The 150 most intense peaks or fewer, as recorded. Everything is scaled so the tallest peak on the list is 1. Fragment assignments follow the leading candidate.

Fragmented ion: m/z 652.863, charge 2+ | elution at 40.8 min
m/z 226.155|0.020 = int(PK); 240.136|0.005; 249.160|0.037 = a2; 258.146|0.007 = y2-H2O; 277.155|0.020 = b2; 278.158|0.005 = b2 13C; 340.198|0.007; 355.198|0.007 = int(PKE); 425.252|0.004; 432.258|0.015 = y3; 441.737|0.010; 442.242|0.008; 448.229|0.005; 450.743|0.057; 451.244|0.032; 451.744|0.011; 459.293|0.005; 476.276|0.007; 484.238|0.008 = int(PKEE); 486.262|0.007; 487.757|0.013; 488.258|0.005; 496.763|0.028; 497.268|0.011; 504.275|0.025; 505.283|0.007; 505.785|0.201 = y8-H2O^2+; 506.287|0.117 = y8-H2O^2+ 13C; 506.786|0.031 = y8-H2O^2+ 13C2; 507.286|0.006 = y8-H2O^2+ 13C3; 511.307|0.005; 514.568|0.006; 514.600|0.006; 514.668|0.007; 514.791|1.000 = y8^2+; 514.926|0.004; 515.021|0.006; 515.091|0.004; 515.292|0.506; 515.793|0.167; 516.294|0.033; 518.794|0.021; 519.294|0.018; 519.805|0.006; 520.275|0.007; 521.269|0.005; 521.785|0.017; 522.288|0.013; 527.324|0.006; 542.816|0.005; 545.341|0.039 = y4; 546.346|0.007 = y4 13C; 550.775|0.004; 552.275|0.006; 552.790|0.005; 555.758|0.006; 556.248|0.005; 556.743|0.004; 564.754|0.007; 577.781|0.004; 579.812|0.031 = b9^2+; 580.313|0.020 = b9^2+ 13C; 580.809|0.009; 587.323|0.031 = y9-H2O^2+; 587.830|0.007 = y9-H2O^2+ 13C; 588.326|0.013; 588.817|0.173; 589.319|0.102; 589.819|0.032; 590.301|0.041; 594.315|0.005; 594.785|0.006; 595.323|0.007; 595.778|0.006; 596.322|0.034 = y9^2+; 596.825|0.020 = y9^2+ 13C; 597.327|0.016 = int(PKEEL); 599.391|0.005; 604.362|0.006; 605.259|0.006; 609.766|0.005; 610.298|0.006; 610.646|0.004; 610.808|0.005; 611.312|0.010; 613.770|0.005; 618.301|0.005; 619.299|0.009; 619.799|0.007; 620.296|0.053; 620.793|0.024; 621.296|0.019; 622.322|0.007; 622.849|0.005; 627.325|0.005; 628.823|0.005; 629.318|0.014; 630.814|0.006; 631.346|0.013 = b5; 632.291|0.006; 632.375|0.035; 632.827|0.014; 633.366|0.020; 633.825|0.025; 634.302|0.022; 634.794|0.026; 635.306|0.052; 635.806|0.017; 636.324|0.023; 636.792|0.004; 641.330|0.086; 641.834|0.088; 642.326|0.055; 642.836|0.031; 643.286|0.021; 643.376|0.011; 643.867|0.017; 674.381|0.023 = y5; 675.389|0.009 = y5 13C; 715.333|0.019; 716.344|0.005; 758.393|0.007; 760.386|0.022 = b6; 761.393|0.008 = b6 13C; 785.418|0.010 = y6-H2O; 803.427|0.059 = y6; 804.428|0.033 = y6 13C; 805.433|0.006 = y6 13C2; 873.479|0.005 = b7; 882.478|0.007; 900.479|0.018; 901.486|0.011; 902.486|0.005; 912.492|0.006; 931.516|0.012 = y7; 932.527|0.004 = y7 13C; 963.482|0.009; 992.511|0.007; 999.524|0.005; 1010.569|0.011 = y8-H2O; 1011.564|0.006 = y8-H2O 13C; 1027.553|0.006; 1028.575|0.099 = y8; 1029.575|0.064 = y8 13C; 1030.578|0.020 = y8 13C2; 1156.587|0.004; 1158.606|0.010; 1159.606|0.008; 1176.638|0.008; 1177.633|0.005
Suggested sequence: LYPKEELREK
Certainty: very strong
Modified residues: none
Molecular formula: C59H97N15O18
Calculated mass: 1303.7136 Da
Intensity explained: 46%
Bonds covered: 8 of 9
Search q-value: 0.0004

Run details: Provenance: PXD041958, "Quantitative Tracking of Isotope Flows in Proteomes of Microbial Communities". Experimental condition: organism: acid mine drainage microbial community; material: biofilm; time: time point 0; setting: laboratory bioreactor, 40 °C, aerobic. The proteins were cleaved with trypsin. The instrument was LTQ Orbitrap Velos, and the fragmentation method was CID.